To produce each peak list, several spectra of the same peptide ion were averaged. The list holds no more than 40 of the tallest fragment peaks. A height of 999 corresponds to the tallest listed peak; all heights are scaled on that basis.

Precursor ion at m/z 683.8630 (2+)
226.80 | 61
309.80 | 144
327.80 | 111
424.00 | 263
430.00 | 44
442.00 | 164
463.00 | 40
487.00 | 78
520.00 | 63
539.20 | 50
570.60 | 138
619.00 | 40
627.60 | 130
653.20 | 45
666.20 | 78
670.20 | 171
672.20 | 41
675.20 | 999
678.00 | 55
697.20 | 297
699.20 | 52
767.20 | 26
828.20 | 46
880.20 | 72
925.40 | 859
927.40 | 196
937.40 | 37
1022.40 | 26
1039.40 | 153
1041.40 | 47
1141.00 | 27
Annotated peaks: {"y3": 430.00, "y4": 487.00, "y6": 697.20, "y7": 828.20, "y8": 925.40, "y8 2+": 463.00, "y9": 1039.40, "y9 2+": 520.00, "y10 2+": 570.60, "y11 2+": 627.60, "b2": 226.80, "b3": 327.80, "b4": 442.00, "b5": 539.20, "b6": 670.20, "b7": 767.20, "b8": 880.20, "b9": 937.40, "y9-NH3": 1022.40, "b3-H2O": 309.80, "b4-H2O": 424.00, "b6-NH3": 653.20}
Top hit: [Acetyl]-ALTNPMPLGPWK (firm)
PTMs: acetylation on the N-terminus; Matched intensity: 66%

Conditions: Sample organism: Danio rerio. Fragmentation | CID. Low-resolution MS/MS; allow 0.5 m/z on fragment masses.